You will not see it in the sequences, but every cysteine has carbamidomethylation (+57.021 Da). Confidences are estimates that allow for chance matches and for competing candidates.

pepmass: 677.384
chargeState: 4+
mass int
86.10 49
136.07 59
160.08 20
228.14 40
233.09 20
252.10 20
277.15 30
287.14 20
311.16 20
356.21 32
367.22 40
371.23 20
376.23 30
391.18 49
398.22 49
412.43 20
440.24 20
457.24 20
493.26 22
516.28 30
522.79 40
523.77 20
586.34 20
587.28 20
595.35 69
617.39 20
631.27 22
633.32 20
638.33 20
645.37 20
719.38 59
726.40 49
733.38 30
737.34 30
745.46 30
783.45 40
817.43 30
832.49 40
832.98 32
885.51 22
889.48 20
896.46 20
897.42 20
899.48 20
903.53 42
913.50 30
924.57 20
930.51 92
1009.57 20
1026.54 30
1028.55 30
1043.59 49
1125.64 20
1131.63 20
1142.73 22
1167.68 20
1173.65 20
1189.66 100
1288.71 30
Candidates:
- YNLQLINALVLYVGTQAIAHIHNK | high
Molecular formula: C125H200N34O33
Calculated mass: 2705.5017 Da
Backbone bonds with an ion: 9 of 23
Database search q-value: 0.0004
Protein match: CCR4-NOT transcription complex subunit 1 (CNOT1, A5YKK6)
Species: Homo sapiens
Measured neutral mass: 2705.507 Da
Residues whose order the peaks leave open: Y1-A8, V10-L11, G14-Q16, A19-I21, H22-K24
Annotated peaks: {"imm(L/I)": 86.10, "imm(Y)": 136.07, "y(3)+": 398.22, "y(6)+": 719.38, "y(13)++": 726.40, "y(7)+": 832.49, "y(8)+": 903.53, "b(8)+": 930.51, "b(9)+": 1043.59, "b(10)-NH3+": 1125.64, "y(11)+": 1189.66, "y(12)+": 1288.71}

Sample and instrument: Origin (species): Homo sapiens. Recorded for this sample: material: induced pluripotent stem cells; strain: 32R1-P32. enzyme=trypsin. Spectra from TripleTOF 5600.